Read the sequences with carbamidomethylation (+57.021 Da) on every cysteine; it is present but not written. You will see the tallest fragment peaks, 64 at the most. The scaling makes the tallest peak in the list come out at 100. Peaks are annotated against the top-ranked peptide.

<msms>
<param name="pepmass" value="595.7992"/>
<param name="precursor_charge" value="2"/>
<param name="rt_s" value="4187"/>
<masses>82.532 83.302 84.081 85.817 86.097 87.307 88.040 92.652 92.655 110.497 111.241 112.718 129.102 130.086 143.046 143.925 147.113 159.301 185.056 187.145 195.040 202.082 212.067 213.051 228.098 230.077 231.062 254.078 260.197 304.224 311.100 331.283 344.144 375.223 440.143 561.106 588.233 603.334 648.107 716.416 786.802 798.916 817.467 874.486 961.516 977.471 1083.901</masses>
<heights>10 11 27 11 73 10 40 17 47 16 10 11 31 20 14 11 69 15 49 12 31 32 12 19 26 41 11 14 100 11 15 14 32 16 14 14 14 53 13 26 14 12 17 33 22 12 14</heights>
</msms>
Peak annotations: 147.113: y1, 260.197: y2, 375.223: y3, 603.334: y5, 716.416: y6, 817.467: y7, 874.486: y8, 961.516: y9, 230.077: b2, 129.102: y1-18, 130.086: y1-17, 212.067: b2-18, 213.051: b2-17, 88.040: a1, 202.082: a2, 344.144: int DLD, 84.081: K-17 immonium, 86.097: L/I immonium
Potential peptides:
  DNSGTIDLDIK [99%]
Formula: C49H83N13O21 | Calculated mass: 1189.5826 Da | Intensity explained: 58% | Bonds covered: 8 of 10 | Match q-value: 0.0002 | Precursor neutral mass: 1189.584 Da | Residues the ladder does not order: D1-N2, D7-L8

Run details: Origin (species): Sparus aurata. Enzyme: trypsin. Instrument | Q Exactive.